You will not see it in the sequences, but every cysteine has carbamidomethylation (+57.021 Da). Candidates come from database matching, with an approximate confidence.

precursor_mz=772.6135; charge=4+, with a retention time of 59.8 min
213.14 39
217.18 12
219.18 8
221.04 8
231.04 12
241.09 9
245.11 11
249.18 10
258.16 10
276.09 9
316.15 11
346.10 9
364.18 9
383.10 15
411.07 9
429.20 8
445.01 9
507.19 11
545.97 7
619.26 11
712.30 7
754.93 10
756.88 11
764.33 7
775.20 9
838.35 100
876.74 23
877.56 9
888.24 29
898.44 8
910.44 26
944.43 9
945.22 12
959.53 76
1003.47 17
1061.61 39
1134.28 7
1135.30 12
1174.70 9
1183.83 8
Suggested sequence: LVFTDPFFDHDTN(deam)DFEEELRPFVEK - 0.60 or another sequence or form - 0.40
Peaks accounted for: b2 = 213.14, y2-H2O = 258.16, y2 = 276.09, y7++ = 445.01, y5 = 619.26, y11++ = 712.30, y18+++ = 756.88, y6 = 775.20, y20+++ = 838.35, y7 = 888.24, y23+++ = 959.53, y16++ = 1003.47, y18++ = 1134.28

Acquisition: The biological material was derived from Bacillus subtilis subsp. subtilis NCIB 3610 = ATCC 6051 = DSM 10. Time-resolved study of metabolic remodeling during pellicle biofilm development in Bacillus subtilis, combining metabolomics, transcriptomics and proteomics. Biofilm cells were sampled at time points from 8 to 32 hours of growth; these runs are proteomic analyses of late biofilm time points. Experimental condition: strain: NCIB 3610; material: pellicle biofilm cells; time: 32 h. Protease for the digest: trypsin. The spectra were recorded with HCD fragmentation. Fragment m/z values are accurate only to about 0.5.